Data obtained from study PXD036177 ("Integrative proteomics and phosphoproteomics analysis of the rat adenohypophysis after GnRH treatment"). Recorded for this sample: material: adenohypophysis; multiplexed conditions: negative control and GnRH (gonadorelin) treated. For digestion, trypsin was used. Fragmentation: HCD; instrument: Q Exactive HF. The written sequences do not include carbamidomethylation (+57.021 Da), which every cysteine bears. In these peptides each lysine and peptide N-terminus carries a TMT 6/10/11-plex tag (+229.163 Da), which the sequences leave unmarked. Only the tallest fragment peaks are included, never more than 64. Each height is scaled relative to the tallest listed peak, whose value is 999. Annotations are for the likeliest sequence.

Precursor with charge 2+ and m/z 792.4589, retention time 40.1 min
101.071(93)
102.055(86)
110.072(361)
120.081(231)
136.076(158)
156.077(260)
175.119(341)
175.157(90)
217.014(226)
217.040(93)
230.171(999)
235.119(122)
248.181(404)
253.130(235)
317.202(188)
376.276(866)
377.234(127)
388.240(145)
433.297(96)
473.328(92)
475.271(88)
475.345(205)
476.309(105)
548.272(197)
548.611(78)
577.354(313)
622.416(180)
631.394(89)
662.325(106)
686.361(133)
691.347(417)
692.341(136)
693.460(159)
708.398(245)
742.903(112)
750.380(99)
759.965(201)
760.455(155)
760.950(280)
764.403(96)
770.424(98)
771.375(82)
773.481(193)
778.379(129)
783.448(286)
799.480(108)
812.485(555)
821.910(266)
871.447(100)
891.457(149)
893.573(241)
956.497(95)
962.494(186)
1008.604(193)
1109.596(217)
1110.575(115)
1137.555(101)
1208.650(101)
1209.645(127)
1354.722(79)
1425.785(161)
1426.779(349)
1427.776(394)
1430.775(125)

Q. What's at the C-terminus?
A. K (lysine).

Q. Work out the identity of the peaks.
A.
120.081  immonium F
230.171  cleaved tag
317.202  b1
376.276  y1
388.240  b2
475.271  b3
475.345  y2
622.416  y3
691.347  b5
693.460  y4
750.380  a6
778.379  b6
783.448  precursor-H2O^2+
891.457  b7
893.573  y6
962.494  b8
1008.604  y7
1208.650  b10
1209.645  b10 M+1

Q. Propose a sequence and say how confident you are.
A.
  SASTDSLAFVK (0.99)

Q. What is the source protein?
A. Carnitine O-acetyltransferase (Crat, Q704S8), residues 470 to 480.

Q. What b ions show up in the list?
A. b1, b2, b3, b5, b6, b7, b8 and b10.

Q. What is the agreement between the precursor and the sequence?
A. Calculation gives m/z 792.4559, hence an error of +3.8 ppm.

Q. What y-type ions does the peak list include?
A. y1, y2, y3, y4, y6 and y7.